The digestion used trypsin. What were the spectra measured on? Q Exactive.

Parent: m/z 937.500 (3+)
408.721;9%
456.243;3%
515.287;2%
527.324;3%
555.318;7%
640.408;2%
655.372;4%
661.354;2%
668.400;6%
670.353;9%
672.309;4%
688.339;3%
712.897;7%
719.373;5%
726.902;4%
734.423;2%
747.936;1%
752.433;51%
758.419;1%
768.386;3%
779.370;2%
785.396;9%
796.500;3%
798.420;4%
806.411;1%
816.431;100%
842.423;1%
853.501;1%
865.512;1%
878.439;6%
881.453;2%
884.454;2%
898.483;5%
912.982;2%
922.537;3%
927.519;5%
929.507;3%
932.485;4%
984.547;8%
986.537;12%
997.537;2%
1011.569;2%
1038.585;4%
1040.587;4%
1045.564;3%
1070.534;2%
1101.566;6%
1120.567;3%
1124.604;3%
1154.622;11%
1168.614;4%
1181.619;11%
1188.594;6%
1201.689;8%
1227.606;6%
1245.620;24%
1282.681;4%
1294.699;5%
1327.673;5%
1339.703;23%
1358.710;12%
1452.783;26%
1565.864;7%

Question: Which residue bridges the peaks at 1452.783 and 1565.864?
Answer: The two peaks differ by 113.081; this matches leucine or isoleucine (L/I), residue mass 113.084.

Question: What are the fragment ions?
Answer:
y8++ 408.721
b5 456.243
a6 527.324
b6 555.318
a7 640.408
b13-H2O++ 661.354
b7 668.400
b13++ 670.353
y7 719.373
b14++ 726.902
y8-CH4SO 752.433
b8 796.500
y8-H2O 798.420
y8 816.431
b9 853.501
y9-CH4SO 865.512
b18++ 912.982
y10-CH4SO 922.537
y9 929.507
b19-H2O++ 932.485
y10 986.537
y11 1101.566
y12-CH4SO 1124.604
b11 1154.622
b23++ 1168.614
y13-CH4SO 1181.619
y12 1188.594
y13-H2O 1227.606
y13 1245.620
b12 1282.681
y14-CH4SO 1294.699
b13 1339.703
y14 1358.710
b14 1452.783
b15 1565.864

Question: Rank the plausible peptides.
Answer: IGVGEVIKGWDQGILGSDGIPPM[+15.9949]LTGGK (near certain)

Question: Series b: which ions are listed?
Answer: b5, b6, b7, b8, b9, b11, b12, b13, b14, b15, b18 and b23.

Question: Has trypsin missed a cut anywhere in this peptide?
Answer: The number of missed sites is 1: after K8.

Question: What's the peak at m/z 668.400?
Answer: m/z 668.400 represents b7, namely the first 7 residues (IGVGEVI), charge 1+.

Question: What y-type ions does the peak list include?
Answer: y7, y8, y9, y10, y11, y12, y13 and y14.